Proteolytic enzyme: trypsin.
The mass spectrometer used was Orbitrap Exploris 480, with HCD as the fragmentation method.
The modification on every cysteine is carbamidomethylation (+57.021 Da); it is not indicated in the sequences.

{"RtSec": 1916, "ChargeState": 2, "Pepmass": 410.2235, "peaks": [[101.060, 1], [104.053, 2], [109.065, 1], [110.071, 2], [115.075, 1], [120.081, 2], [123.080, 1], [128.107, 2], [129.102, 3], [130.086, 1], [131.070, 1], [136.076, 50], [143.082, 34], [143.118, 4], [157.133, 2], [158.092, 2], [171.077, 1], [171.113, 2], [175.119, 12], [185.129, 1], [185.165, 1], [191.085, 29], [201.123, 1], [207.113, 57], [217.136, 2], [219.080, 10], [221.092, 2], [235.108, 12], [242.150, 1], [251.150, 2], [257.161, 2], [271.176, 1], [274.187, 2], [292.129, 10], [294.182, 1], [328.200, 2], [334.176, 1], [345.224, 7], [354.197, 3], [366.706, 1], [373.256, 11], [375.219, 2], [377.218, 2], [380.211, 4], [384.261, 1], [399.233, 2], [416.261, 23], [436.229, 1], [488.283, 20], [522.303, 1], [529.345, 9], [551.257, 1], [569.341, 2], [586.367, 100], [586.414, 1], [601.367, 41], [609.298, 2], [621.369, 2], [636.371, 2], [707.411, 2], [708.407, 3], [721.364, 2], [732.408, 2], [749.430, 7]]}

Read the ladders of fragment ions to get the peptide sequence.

A neutral mass of 818.432 Da follows from the precursor at m/z 410.2235 with charge 2+.

y series (read from the C-terminus; start 19.018, water plus a proton):
y1 175.119: +156.101 = R
y2 274.187: +99.068 = V
y3 373.256: +99.069 = V
y4 488.283: +115.027 = D
y5 601.367: +113.084 = L/I
y6 732.408: +131.041 = M
How far from the last y ion to MH+? 87.03 = S

The matching peptide is SMLDVVR; 818.432 Da is its calculated mass. The masses do not tell L from I, so that choice is not read from the ladders.

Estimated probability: 99%
Peak annotations: 104.053 Imm-M | 158.092 y(1)-NH3 | 175.119 y(1) | 191.085 a(2) | 219.080 b(2) | 257.161 y(2)-NH3 | 274.187 y(2) | 366.706 y(6)++ | 373.256 y(3) | 488.283 y(4) | 601.367 y(5) | 732.408 y(6)
Another precursor seems to contribute: AYGLAGLR [z=2] - 235.108 b(2) | 292.129 b(3) | 345.224 y(3) | 416.261 y(4) | 529.345 y(5) | 586.367 y(6) | 749.430 y(7)